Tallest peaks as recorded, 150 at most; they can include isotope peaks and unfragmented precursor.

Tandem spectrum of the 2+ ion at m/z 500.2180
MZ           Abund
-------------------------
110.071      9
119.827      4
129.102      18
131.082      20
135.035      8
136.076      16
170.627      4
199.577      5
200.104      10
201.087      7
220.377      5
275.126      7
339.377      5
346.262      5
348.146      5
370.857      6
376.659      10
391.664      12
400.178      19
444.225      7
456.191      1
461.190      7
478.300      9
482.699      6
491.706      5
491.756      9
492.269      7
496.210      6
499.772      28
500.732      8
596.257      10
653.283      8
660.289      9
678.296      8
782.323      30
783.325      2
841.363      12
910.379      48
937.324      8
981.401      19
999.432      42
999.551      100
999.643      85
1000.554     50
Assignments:
ion	m/z
imm. H	110.071
a2	131.082
imm. Y	136.076
y2-H2O	200.104
y2-NH3	201.087
b7++	391.664
HHGE internal	461.190
p-NH3++	491.706
b5	596.257
b6	653.283
y6-H2O	660.289
y6	678.296
b7	782.323
b7 isotope	783.325
y7	841.363
b8	910.379
p	999.432
Best match: SAYHHGEQA
Confidence: 99%
PTMs: none
Monoisotopic mass: 998.4206 Da
Mass error: +0.8 ppm
Intensity explained: 37%
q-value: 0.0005
From protein: DNA topoisomerase 2-beta (TOP2B, Q02880)

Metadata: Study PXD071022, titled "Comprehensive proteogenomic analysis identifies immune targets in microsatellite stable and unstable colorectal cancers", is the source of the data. Biological source: Homo sapiens. Experimental condition: material: primary tumor tissue (colon); clinical group: colorectal adenocarcinoma; extract: HLA class I peptides (W6/32 immunoprecipitation). Prep note: protease digestion skipped. Mass spectrometer: Orbitrap Ascend.